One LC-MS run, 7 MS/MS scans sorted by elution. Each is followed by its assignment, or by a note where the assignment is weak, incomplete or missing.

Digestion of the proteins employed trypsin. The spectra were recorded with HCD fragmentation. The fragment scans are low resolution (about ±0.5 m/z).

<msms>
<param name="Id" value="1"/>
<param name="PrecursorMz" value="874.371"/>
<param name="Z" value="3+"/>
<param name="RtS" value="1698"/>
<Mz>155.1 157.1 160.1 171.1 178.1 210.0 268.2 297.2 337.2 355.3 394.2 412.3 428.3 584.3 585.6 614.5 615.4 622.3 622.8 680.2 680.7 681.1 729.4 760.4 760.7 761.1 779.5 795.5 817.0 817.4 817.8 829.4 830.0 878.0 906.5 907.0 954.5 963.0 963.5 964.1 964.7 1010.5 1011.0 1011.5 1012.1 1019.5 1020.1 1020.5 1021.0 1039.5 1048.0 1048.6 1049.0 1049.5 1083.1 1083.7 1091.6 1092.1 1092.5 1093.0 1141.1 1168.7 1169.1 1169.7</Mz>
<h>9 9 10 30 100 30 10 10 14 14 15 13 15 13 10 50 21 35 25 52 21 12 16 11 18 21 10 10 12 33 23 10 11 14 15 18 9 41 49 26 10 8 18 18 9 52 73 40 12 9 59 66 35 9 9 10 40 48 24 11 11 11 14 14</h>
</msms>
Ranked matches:
* GDP(ox)GPSGP(ox)P(ox)GPP(ox)GEDGERGDDGEVGPR - 0.70
Fragment ions: 155.1 = b(2)-H2O, 157.1 = y(1)-H2O, 268.2 = b(3)-H2O, 428.3 = y(4), 584.3 = b(7), 614.5 = y(6), 615.4 = y(6) isotope, 622.3 = y(12)++, 680.2 = y(13)++ or y(20)+++, 729.4 = y(7), 779.5 = y(24)+++, 817.4 = y(25)+++, 829.4 = y(16)++, 878.0 = y(17)++, 906.5 = y(18)++, 963.0 = y(19)++, 1019.5 = y(20)++, 1048.0 = y(21)++, 1091.6 = y(22)++, 1168.7 = y(24)++

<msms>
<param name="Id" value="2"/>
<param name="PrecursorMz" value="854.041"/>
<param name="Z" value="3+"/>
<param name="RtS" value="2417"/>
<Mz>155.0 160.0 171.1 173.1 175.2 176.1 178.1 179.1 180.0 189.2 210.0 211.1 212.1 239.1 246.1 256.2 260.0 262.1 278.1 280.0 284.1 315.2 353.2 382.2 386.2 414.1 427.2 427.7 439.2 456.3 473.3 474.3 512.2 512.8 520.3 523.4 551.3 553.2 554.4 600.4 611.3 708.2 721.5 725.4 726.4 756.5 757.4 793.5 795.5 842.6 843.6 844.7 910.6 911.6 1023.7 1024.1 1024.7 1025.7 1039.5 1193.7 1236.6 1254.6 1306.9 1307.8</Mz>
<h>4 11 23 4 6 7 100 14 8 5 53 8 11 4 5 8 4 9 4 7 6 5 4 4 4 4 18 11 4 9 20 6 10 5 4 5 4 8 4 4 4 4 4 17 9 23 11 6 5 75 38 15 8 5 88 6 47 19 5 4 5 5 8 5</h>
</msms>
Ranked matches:
* GDNHEGDPGC(cam)AGSP(ox)GLP(ox)GPP(ox)GLP(ox)GQR - 0.40
Fragment ions: 155.0 = b(2)-H2O, 173.1 = b(2), 175.2 = y(1), 427.2 = y(8)++, 473.3 = y(4), 474.3 = y(4) isotope, 520.3 = b(10)++, 553.2 = b(5), 554.4 = b(5) isotope, 725.4 = b(7), 726.4 = b(7) isotope, 756.5 = y(7), 757.4 = y(7) isotope, 910.6 = y(9), 911.6 = y(9) isotope, 1023.7 = y(10), 1039.5 = b(10), 1193.7 = y(12), 1236.6 = b(13)-H2O, 1254.6 = b(13), 1306.9 = y(13), 1307.8 = y(13) isotope

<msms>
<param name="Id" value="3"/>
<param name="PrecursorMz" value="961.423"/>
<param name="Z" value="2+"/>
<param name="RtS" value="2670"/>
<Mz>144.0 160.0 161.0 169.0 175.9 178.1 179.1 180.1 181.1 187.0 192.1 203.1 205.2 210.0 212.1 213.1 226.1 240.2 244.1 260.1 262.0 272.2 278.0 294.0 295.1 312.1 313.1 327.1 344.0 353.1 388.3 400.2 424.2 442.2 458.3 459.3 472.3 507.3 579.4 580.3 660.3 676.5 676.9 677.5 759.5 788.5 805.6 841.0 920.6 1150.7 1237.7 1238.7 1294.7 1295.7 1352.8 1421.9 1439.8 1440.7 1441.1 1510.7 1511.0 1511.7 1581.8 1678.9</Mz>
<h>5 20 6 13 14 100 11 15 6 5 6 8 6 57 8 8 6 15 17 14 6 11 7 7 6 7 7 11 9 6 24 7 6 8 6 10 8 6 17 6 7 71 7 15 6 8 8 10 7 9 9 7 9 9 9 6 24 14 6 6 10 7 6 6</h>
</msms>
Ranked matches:
* DQPAASDSDDDEPPPLPR - 0.99
Calculated monoisotopic mass: 1920.8337 Da; Matched intensity: 32%; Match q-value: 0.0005; Specificity: one end was not made by the enzyme
Fragment ions: 226.1 = b(2)-H2O, 244.1 = b(2), 272.2 = y(2), 313.1 = a(3), 579.4 = y(5), 580.3 = y(5) isotope, 676.5 = y(6), 676.9 = y(12)++, 788.5 = y(7)-NH3, 805.6 = y(7), 920.6 = y(8), 1150.7 = y(10), 1237.7 = y(11), 1238.7 = y(11) isotope, 1352.8 = y(12), 1421.9 = y(13)-H2O, 1439.8 = y(13), 1511.0 = y(14), 1581.8 = y(15), 1678.9 = y(16)

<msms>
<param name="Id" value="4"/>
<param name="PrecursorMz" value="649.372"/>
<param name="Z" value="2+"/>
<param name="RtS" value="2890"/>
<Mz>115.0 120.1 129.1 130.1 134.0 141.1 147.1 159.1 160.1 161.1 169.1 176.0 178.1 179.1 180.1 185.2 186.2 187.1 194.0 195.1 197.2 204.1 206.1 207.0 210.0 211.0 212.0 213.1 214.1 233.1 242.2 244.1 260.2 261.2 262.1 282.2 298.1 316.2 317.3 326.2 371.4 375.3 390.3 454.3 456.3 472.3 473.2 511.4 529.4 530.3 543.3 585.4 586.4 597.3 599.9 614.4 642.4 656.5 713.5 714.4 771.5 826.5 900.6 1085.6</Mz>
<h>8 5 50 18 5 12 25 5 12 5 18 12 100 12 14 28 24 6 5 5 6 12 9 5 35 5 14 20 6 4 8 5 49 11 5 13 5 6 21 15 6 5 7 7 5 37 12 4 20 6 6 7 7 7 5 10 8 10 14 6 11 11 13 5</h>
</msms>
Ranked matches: unassigned

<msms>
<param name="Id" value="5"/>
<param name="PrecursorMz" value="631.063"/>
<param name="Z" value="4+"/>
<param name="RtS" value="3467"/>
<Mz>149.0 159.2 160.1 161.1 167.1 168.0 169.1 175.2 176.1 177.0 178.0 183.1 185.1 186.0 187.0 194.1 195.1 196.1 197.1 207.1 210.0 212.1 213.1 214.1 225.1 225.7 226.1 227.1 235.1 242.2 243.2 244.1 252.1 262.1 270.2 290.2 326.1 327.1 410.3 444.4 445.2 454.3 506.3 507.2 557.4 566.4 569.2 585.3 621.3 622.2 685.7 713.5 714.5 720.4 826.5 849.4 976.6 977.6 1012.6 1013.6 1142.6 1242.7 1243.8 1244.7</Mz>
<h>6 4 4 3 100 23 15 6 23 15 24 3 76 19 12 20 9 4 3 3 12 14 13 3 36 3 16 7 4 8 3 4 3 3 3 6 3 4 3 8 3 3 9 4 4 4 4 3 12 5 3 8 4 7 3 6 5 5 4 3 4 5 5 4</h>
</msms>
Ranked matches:
* (cam)-VLKEDALPDLKTEYEVDSEDR - 0.45
* VLKE(cam)DALPDLKTEYEVDSEDR - 0.10
* VLKED(cam)ALPDLKTEYEVDSEDR - 0.10
Fragment ions for the first candidate: 175.2 = y(1), 210.0 = y(3)++, 242.2 = a(2), 252.1 = b(2)-H2O, 270.2 = b(2), 290.2 = y(2), 506.3 = y(4), 507.2 = y(4) isotope, 621.3 = y(5), 622.2 = y(5) isotope, 713.5 = b(6), 714.5 = b(6) isotope, 720.4 = y(6), 826.5 = b(7), 849.4 = y(7), 1012.6 = y(8), 1013.6 = y(8) isotope, 1242.7 = y(10), 1243.8 = y(10) isotope

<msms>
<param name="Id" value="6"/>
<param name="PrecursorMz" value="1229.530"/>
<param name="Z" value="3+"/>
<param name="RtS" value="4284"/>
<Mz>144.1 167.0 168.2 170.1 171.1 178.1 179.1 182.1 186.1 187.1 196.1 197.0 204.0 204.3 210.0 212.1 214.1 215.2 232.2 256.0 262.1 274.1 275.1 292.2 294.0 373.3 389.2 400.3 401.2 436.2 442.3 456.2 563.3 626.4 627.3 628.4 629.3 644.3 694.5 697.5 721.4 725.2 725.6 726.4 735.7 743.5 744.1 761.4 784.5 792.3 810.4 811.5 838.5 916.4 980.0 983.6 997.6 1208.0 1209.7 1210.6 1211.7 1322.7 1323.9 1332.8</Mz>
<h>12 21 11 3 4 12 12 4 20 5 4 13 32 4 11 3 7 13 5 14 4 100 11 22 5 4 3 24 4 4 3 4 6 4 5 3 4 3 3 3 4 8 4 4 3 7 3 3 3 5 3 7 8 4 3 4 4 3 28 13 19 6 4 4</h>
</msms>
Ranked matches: none found

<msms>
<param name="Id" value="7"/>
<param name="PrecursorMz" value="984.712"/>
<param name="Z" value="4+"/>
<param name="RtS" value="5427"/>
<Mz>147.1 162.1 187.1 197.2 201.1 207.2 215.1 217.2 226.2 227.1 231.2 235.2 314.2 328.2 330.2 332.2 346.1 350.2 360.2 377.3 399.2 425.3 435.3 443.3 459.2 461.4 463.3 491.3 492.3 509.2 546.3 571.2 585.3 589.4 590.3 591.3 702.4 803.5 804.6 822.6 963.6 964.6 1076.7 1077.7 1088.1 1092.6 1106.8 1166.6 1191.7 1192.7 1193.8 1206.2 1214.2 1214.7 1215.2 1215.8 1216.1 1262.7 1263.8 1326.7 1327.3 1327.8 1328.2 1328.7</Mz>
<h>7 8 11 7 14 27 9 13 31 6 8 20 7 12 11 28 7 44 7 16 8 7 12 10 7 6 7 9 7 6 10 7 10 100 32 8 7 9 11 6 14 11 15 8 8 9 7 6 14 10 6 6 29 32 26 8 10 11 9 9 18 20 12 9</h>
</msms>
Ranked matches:
* FSDLTLDETYVPKPFDGESFTFHADIC(cam)TLPDTEK - 0.90
Calculated monoisotopic mass: 3934.8135 Da; Matched intensity: 53%; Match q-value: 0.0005; Specificity: one end was not made by the enzyme
Fragment ions: 147.1 = y(1), 207.2 = a(2), 217.2 = b(2)-H2O, 235.2 = b(2), 332.2 = b(3)-H2O, 350.2 = b(3), 360.2 = y(3)-NH3, 377.3 = y(3), 435.3 = a(4), 461.4 = b(8)++, 463.3 = b(4), 546.3 = b(5)-H2O, 589.4 = y(5), 590.3 = y(5) isotope, 702.4 = y(6), 803.5 = y(7), 963.6 = y(8) or b(17)++, 1076.7 = y(9), 1077.7 = y(9) isotope, 1191.7 = y(10), 1192.7 = y(10) isotope, 1214.2 = y(21)++, 1262.7 = y(11), 1263.8 = y(11) isotope, 1326.7 = y(23)++